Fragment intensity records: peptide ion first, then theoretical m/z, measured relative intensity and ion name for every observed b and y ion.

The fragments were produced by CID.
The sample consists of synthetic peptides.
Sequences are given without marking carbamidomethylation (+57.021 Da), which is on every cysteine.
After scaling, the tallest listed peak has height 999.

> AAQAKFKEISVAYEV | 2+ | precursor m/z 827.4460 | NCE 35
247.129 18 y2
271.140 70 b3
342.177 136 b4
373.221 2 b7++
410.192 87 y3
470.272 88 b5
481.229 84 y4
494.285 24 b9++
519.279 19 y9++
537.801 18 b10++
580.298 56 y5
587.335 68 b11++
592.814 24 y10++
617.341 177 b6
622.854 147 b12++
656.861 13 y11++
667.330 139 y6
692.380 57 y12++
704.385 490 b13++
745.436 134 b7
756.409 53 y13++
768.906 999 b14++
780.414 70 y7
874.478 133 b8
909.456 45 y8
987.562 676 b9
1037.551 149 y9
1074.594 174 b10
1173.663 730 b11
1184.620 204 y10
1244.700 451 b12
1312.715 74 y11
1383.752 53 y12
1407.763 92 b13

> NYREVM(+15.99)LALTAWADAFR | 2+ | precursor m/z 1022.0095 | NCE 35
322.187 12 y2
393.224 687 y3
434.215 38 b3
469.230 28 y8++
497.245 38 b8++
508.251 70 y4
561.291 43 y10++
563.257 123 b4
579.289 57 y5
604.311 13 b10++
639.829 27 b11++
662.326 51 b5
691.350 59 y12++
732.869 46 b12++
765.368 129 y6
768.387 59 b13++
805.406 86 y14++
809.361 83 b6
825.901 37 b14++
836.405 189 y7
861.419 66 b15++
883.456 148 y15++
922.445 93 b7
934.954 80 b16++
937.453 191 y8
964.988 171 y16++
993.482 999 b8
1050.537 137 y9
1106.566 78 b9
1121.574 178 y10
1207.614 41 b10
1234.658 133 y11
1278.651 90 b11
1381.693 66 y12
1464.730 58 b12
1480.762 67 y13
1535.767 49 b13
1609.804 53 y14
1650.794 618 b14
1721.832 22 b15
1868.900 83 b16

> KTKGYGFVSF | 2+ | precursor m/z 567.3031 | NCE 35
166.086 86 y1
230.150 49 b2
253.118 664 y2
352.187 49 y3
358.245 94 b3
391.713 47 b7++
415.266 44 b4
441.248 318 b8++
452.732 108 y8++
484.764 783 b9++
499.255 26 y4
503.256 32 y9++
556.277 71 y5
578.330 109 b5
635.351 31 b6
719.340 24 y6
776.361 63 y7
782.420 241 b7
881.488 999 b8
904.456 114 y8
968.520 179 b9
1005.504 285 y9

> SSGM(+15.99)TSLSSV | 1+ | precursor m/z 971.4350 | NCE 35
292.150 18 y3
379.128 107 b4
405.234 26 y4
480.176 245 b5
492.266 102 y5
567.208 227 b6
593.314 515 y6
680.292 999 b7
740.349 80 y7
767.324 781 b8
797.371 654 y8
854.356 830 b9
884.403 15 y9

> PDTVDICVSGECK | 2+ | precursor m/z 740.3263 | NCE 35
213.087 30 b2
307.143 163 y2
314.135 120 b3
413.203 92 b4
420.173 2 y7++
436.186 30 y3
493.208 229 y4
528.230 372 b5
534.228 4 y9++
580.240 500 y5
634.286 27 y11++
641.314 191 b6
679.308 256 y6
691.800 9 y12++
801.345 74 b7
839.339 999 y7
900.413 146 b8
952.423 618 y8
987.445 86 b9
1044.467 13 b10
1067.450 919 y9
1166.518 226 y10
1173.509 93 b11
1267.566 260 y11
1333.540 44 b12
1382.593 65 y12

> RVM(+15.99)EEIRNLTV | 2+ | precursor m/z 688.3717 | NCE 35
219.134 32 y2
256.177 21 b2
331.152 2 b5++
332.218 3 y3
358.227 2 y6++
387.694 5 b6++
403.212 22 b3
446.261 9 y4
465.745 145 b7++
487.269 10 y8++
522.766 144 b8++
532.255 167 b4
579.308 73 b9++
602.362 46 y5
610.321 9 y10++
629.832 102 b10++
661.297 545 b5
715.446 999 y6
774.381 103 b6
844.489 266 y7
930.483 15 b7
973.531 38 y8
1044.526 1 b8
1120.567 18 y9
1157.609 4 b9
1219.635 31 y10

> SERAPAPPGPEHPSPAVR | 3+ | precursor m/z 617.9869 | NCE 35
175.119 12 y1
187.095 5 b3++
217.082 12 b2
221.642 7 y4++
265.158 2 y5++
271.140 8 b5++
274.187 16 y2
306.659 13 b6++
313.685 54 y6++
345.224 13 y3
355.185 103 b7++
373.183 135 b3
382.214 158 y7++
403.711 62 b8++
432.222 52 b9++
442.277 131 y4
444.220 51 b4
446.735 9 y8++
480.749 36 b10++
495.262 167 y9++
523.773 72 y10++
529.309 123 y5
541.273 42 b5
545.270 70 b11++
572.299 144 y11++
612.310 536 b6
613.799 4 b12++
620.825 21 y12++
626.362 999 y6
656.344 27 y13++
662.326 40 b13++
704.870 61 y14++
705.842 58 b14++
709.363 81 b7
740.389 101 y15++
754.368 14 b15++
763.421 183 y7
789.887 53 b16++
806.416 18 b8
818.439 24 y16++
839.421 140 b17++
863.437 212 b9
882.961 2 y17++
892.464 42 y8
960.490 12 b10
989.516 61 y9
1046.538 68 y10
1089.532 284 b11
1143.591 102 y11
1226.591 44 b12
1240.643 1 y12

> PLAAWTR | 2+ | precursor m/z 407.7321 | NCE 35
175.119 9 y1
211.144 239 b2
267.145 1 y4++
276.167 25 y2
282.181 108 b3
302.664 1 y5++
353.218 55 b4
359.206 7 y6++
462.246 126 y3
533.283 182 y4
539.298 12 b5
604.320 999 y5
640.345 4 b6
717.404 126 y6

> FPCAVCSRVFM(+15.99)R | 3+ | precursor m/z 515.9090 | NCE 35
175.119 10 y1
235.115 3 y3++
245.128 60 b2
284.649 7 y4++
322.154 4 y2
405.159 62 b3
406.216 27 y6++
469.223 26 y3
476.196 25 b4
486.231 76 y7++
489.718 22 b8++
535.765 173 y8++
539.252 61 b9++
568.291 11 y4
571.284 308 y9++
575.265 17 b5
612.786 13 b10++
651.299 999 y10++
686.304 14 b11++
699.826 311 y11++
724.392 3 y5
735.295 5 b6
811.424 2 y6
822.327 1 b7
978.428 1 b8
1077.497 1 b9
1224.565 1 b10

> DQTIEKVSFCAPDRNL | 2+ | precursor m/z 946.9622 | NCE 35
345.140 49 b3
402.246 162 y3
451.235 8 b8++
458.225 38 b4
517.273 33 y4
524.769 25 b9++
540.251 27 y9++
587.267 69 b5
614.326 340 y5
640.303 37 b11++
653.832 91 y11++
685.363 216 y6
715.362 60 b6
718.354 97 y12++
746.343 26 b13++
774.896 56 y13++
814.430 368 b7
824.393 164 b14++
825.419 166 y14++
845.393 303 y7
881.415 522 b15++
889.449 711 y15++
901.463 280 b8
992.462 304 y8
1048.531 47 b9
1079.494 999 y9
1178.562 584 y10
1208.562 51 b10
1279.599 102 b11
1306.657 300 y11
1376.651 22 b12
1435.700 260 y12
1491.678 123 b13
1548.784 44 y13
1649.832 21 y14

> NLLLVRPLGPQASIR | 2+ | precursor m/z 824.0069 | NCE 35
288.203 28 y2
341.218 253 b3
375.235 15 y3
421.248 7 y8++
446.272 27 y4
454.302 93 b4
460.308 9 b8++
469.775 23 y9++
537.345 12 b10++
547.825 23 y10++
553.371 44 b5
574.331 29 y5
597.359 41 y11++
601.374 21 b11++
636.893 42 b12++
653.901 52 y12++
671.383 77 y6
680.409 31 b13++
709.472 432 b6
710.443 149 y13++
728.405 133 y7
766.985 78 y14++
806.525 303 b7
841.489 39 y8
919.609 117 b8
938.542 999 y9
976.630 78 b9
1073.683 17 b10
1094.643 24 y10
1193.711 10 y11
1201.742 82 b11
1272.779 85 b12
1306.795 5 y12
1359.811 86 b13
1472.895 202 b14

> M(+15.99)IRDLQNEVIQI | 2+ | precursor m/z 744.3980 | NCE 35
260.160 85 y2
261.127 138 b2
373.245 70 y3
387.202 35 b6++
417.228 202 b3
444.224 112 b7++
472.313 75 y4
508.745 102 b8++
532.255 120 b4
558.279 274 b9++
601.356 98 y5
614.338 560 y10++
614.821 560 b10++
645.339 273 b5
678.851 999 b11++
773.397 72 b6
843.457 67 y7
887.440 48 b7
956.541 887 y8
1016.483 53 b8
1071.568 54 y9
1115.551 195 b9
1227.669 170 y10
1228.635 199 b10
1340.753 20 y11
1356.694 33 b11